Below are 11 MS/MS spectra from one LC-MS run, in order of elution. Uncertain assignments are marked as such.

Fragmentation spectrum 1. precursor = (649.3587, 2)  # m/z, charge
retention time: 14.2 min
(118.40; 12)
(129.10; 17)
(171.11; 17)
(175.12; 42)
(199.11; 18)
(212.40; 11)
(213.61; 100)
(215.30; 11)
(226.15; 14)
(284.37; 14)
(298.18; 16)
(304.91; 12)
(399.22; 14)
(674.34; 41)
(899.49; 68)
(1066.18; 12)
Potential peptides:
1. TPVTPKPVTSDR	90%
Precursor error: -0.7 ppm
Cleavages seen: 5 of 11
Protein match: Phage holin family protein (A4S10_03834, A0A045KFU5)
Species: Mycobacterium tuberculosis
Order not shown by the fragments: T1-P2, P5-K6, P7-D11
Peak assignments: 175.12: y1, 674.34: y6, 899.49: y8, 199.11: b2, 298.18: b3, 399.22: b4, 171.11: a2, 226.15: PK internal

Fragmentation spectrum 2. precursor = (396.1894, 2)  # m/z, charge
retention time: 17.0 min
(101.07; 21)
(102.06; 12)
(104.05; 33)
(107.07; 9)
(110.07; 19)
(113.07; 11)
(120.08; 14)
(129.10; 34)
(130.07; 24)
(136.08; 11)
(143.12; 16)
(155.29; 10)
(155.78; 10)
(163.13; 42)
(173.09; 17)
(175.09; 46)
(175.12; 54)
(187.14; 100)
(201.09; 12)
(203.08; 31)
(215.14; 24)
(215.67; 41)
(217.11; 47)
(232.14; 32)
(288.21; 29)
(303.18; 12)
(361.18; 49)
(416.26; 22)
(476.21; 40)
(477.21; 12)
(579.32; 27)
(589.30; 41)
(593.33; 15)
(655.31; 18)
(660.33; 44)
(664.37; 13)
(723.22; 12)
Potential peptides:
1. MALDEGR	99%
Precursor error: -0.1 ppm
Cleavages seen: 6 of 6
Order not shown by the fragments: none
Peak assignments: 175.12: y1, 232.14: y2, 361.18: y3, 476.21: y4, 589.30: y5, 660.33: y6, 203.08: b2, 175.09: a2, 102.06: imm E, 104.05: imm M

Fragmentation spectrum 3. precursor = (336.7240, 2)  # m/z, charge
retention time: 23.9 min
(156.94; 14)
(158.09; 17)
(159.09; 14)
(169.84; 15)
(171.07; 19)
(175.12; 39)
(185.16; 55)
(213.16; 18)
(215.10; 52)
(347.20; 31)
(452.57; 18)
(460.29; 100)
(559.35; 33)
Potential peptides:
1. IVGAKGK	90%
Precursor error: +0.6 ppm
Cleavages seen: 2 of 6
Protein match: Thioredoxin (trxA, P9WG67)
Species: Mycobacterium tuberculosis
Order not shown by the fragments: G3-K7
Peak assignments: 460.29: y5, 559.35: y6, 213.16: b2, 185.16: a2

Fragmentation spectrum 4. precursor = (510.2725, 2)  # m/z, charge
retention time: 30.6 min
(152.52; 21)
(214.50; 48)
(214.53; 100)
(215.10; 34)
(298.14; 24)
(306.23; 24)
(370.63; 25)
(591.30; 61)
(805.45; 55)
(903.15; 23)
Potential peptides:
1. VDTISEVTR	90%
Precursor error: +0.9 ppm
Cleavages seen: 2 of 8
Order not shown by the fragments: V1-D2, T3-I4, S5-R9
Peak assignments: 591.30: y5, 805.45: y7, 215.10: b2, 298.14: b3-H2O

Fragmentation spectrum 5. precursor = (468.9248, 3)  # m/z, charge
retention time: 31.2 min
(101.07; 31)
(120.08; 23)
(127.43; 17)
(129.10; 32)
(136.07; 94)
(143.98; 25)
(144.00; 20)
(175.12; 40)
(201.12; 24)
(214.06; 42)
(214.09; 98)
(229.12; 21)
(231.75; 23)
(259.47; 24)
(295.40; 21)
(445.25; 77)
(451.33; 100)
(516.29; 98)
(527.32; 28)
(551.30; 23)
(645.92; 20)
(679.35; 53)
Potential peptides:
1. AKDVLAQYAAQAR	90%
Precursor error: +0.3 ppm
Cleavages seen: 5 of 12
Protein match: Nonaprenyl diphosphate synthase (grcC1, O06428)
Species: Mycobacterium tuberculosis
Order not shown by the fragments: A1-L5, A6-Q7, A10-A12
Peak assignments: 175.12: y1, 445.25: y4, 516.29: y5, 679.35: y6, 527.32: b5, 101.07: imm Q, 136.07: imm Y

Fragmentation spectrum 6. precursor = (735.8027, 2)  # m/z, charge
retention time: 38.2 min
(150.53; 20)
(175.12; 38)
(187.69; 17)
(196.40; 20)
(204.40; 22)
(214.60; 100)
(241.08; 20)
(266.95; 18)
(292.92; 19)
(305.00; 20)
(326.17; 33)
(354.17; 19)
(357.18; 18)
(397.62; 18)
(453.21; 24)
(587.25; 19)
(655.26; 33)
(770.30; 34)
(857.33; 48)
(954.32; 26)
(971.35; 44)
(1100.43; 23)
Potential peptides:
1. QEIENSDSDYDR	99%
Precursor error: +0.1 ppm
Cleavages seen: 7 of 11
Protein match: Chaperonin GroEL 2 (groEL2, P9WPE7)
Species: Mycobacterium tuberculosis
Order not shown by the fragments: Q1-I3, S8-D9, Y10-D11
Peak assignments: 175.12: y1, 453.21: y3, 655.26: y5, 770.30: y6, 857.33: y7, 971.35: y8, 1100.43: y9, 241.08: b2-NH3, 354.17: b3-NH3, 357.18: IEN internal

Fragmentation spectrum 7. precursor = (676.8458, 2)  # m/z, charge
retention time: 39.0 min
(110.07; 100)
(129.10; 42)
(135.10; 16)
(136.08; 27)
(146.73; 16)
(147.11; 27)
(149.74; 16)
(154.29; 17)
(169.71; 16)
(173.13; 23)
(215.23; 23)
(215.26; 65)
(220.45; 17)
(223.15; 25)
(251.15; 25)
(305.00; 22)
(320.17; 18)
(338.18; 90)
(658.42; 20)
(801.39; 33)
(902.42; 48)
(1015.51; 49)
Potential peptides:
1. SLHLTYGEFSAK	90%
Precursor error: -0.1 ppm
Cleavages seen: 4 of 11
Protein match: Phosphoserine aminotransferase (serC, P9WQ73)
Species: Mycobacterium tuberculosis
Order not shown by the fragments: S1-H3, Y6-A11
Peak assignments: 147.11: y1, 801.39: y7, 902.42: y8, 1015.51: y9, 338.18: b3, 129.10: y1-H2O, 320.17: b3-H2O, 173.13: a2, 251.15: LH internal, 110.07: imm H, 136.08: imm Y

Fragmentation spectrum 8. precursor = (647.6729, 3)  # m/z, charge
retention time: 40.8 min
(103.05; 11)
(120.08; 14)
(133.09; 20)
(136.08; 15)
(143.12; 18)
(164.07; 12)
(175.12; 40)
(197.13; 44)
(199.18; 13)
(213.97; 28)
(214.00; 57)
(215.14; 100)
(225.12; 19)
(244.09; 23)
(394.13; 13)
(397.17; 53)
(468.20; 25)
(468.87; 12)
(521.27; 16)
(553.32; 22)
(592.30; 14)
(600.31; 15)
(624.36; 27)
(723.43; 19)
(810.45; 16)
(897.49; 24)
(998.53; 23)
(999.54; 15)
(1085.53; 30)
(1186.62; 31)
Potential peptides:
1. EIGDAVGLTSTSSVAHQLR	90%
Precursor error: +0.3 ppm
Cleavages seen: 8 of 18
Protein match: LexA repressor (lexA, P9WHR7)
Species: Mycobacterium tuberculosis
Order not shown by the fragments: E1-L8, T9-S10, H16-L18
Peak assignments: 175.12: y1, 553.32: y4, 624.36: y5, 723.43: y6, 810.45: y7, 897.49: y8, 998.53: y9, 1186.62: y11, 225.12: b2-H2O, 397.17: b4-H2O, 468.20: b5-H2O, 215.14: a2, 244.09: GDA internal

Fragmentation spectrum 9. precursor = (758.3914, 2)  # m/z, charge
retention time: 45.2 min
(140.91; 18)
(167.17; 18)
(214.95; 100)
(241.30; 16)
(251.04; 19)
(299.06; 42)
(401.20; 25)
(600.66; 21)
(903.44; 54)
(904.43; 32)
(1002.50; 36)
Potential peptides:
1. LTEGLVGNGSIGEGGR	60%
2. something else	40%
Peak assignments: 903.44: y10, 1002.50: y11, 401.20: b4

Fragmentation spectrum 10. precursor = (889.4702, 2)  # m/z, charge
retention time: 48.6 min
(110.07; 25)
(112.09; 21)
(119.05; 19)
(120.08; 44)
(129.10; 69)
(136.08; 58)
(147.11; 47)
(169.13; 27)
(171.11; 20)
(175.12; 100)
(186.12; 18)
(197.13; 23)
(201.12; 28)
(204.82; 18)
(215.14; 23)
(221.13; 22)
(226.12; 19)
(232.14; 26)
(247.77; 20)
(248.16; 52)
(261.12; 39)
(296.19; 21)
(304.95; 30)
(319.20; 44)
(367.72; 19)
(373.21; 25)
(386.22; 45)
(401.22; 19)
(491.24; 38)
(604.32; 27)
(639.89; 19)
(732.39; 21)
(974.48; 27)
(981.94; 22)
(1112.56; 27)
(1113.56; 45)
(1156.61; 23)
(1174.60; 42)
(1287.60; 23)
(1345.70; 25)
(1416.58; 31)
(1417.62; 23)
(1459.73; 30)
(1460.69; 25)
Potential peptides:
1. YLRPTEVDSLIGDATK	90%
Precursor error: +0.0 ppm
Cleavages seen: 7 of 15
Order not shown by the fragments: Y1-R3, P4-D8, S9-L10, G12-D13
Peak assignments: 147.11: y1, 248.16: y2, 319.20: y3, 491.24: y5, 604.32: y6, 1345.70: y13, 974.48: b8, 1174.60: b10, 1459.73: b13, 129.10: y1-H2O, 1156.61: b10-H2O, 112.09: imm R-NH3, 136.08: imm Y

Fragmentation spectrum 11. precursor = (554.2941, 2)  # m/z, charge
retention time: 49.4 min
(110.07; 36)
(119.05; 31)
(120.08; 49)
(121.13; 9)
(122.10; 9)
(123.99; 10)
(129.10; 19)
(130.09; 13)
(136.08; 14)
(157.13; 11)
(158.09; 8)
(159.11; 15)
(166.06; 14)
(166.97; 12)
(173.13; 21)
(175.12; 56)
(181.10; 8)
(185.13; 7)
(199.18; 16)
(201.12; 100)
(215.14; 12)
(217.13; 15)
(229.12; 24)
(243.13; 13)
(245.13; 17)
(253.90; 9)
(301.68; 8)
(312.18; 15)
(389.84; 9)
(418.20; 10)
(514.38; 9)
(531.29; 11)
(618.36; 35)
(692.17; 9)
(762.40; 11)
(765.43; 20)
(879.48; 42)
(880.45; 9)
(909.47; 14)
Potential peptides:
1. DINFGSVSLR	90%
Precursor error: +1.5 ppm
Cleavages seen: 4 of 9
Order not shown by the fragments: D1-I2, G5-L9
Peak assignments: 175.12: y1, 618.36: y6, 765.43: y7, 879.48: y8, 229.12: b2, 158.09: y1-NH3, 201.12: a2, 120.08: imm F

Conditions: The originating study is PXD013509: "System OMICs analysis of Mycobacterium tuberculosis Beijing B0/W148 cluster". The sample was sourced from Mycobacterium tuberculosis. Cells grown statically in Middlebrook 7H9 with OADC, bead-beating lysis, SDS/DTT, 1D SDS-PAGE, in-gel trypsin digestion (fractionated or total load), C18 cleanup; nano-LC C18 with Q Exactive HF, data-dependent top-25 HCD. Recorded for this sample: material: cells; medium: Middlebrook 7H9 with OADC; extract: whole-cell lysate, in-gel trypsin digest. Proteolysis: trypsin.